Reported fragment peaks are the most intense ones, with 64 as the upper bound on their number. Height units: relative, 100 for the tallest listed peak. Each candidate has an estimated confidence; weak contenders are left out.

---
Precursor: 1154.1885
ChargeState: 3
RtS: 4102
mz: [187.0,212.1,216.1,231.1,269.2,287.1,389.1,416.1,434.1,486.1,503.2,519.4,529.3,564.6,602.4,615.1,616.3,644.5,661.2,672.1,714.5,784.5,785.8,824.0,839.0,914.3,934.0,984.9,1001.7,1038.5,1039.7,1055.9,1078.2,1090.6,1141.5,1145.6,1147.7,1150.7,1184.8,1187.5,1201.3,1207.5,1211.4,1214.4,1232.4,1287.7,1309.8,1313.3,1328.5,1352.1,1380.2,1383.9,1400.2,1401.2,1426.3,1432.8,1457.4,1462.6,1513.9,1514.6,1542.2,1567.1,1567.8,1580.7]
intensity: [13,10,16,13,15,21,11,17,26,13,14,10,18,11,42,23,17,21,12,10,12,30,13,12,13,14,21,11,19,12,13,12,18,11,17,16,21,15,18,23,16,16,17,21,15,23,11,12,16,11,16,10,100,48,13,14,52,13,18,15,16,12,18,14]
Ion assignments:
602.4: y(5)
672.1: y(11) 2+
1567.8: y(13) +PQ
784.5: y(13) 2+
1287.7: y(23) 2+
1352.1: y(24) 2+ +E
1400.2: y(25) 2+ +P
1457.4: y(26) 2+ +N
1514.6: y(27) 2+ +L
216.1: b(3) +AGS
287.1: b(4) +A
434.1: b(5) +F
269.2: b(4)-H2O
416.1: b(5)-H2O
529.3: b(6)-H2O
1313.3: b(25)-H2O 2+
Candidate: AGSAFLNPEGDSSTEAEN(+0.98)DPQLTFYTDPSRSR
Conf.: low, 55%
Other candidates: AGSAFLNPEGDSSTEAENDPQ(+0.98)LTFYTDPSRSR - very low, 10%; AGSAFLNPEGDSSTEAENDPQLTFYTDPSRSR at M+1 - very low, 5%; anything else - very low, 30%
Observed mass: 3459.544 Da

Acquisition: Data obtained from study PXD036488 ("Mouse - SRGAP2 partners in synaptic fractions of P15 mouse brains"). Derived from Mus musculus. Enzyme: trypsin. Fragment spectra were generated by HCD and measured on Orbitrap Fusion. Fragments were measured at unit resolution, so match them within 0.5 m/z.